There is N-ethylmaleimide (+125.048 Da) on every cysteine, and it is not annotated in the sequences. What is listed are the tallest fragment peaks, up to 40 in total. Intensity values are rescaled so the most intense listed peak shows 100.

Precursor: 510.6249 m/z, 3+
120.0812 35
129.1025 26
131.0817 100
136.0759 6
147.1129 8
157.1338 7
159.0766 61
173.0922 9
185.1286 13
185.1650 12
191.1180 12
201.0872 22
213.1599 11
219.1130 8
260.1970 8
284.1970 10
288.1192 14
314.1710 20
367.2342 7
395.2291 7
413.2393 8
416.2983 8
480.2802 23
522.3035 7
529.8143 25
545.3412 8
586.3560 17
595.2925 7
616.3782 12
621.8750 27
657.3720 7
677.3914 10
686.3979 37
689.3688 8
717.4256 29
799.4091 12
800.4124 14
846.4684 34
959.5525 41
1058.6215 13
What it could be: {"SAEALVLETAEIRK": "confident"}
Formula: C66H116N18O23; Monoisotopic mass: 1528.8461 Da; Error: +4.4 ppm; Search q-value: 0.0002; Protein's organism: Drosophila melanogaster
Ion assignments: 131.0817 (a2), 159.0766 (b2), 959.5525 (y8), 686.3979 (y12(2+)), 846.4684 (y7), 717.4256 (y6), 621.8750 (y11(2+)), 129.1025 (y1-18), 529.8143 (y9(2+)), 480.2802 (y8(2+)), 201.0872 (AE internal), 314.1710 (EAL internal), 586.3560 (y10(2+)), 288.1192 (b3), 185.1286 (AL internal), 1058.6215 (y9), 185.1650 (LV-28 internal), 616.3782 (y5), 213.1599 (LV internal), 677.3914 (y12-18(2+)), 284.1970 (ALV internal), 173.0922 (TA internal), 147.1129 (y1), 416.2983 (y3), 545.3412 (y4), 413.2393 (EALV internal), 157.1338 (AL-28 internal)

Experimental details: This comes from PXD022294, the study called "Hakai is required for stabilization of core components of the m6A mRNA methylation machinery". The specimen is from Drosophila melanogaster. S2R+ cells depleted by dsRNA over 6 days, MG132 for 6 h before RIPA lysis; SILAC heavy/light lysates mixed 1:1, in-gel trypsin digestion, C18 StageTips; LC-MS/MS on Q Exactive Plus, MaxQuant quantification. Sample details: strain: S2R+; material: cells; silac mix: Hakai knockdown (heavy) vs lacZ control knockdown (light), forward. Protease used: trypsin. Fragmentation was carried out by HCD, with Q Exactive Plus as the instrument.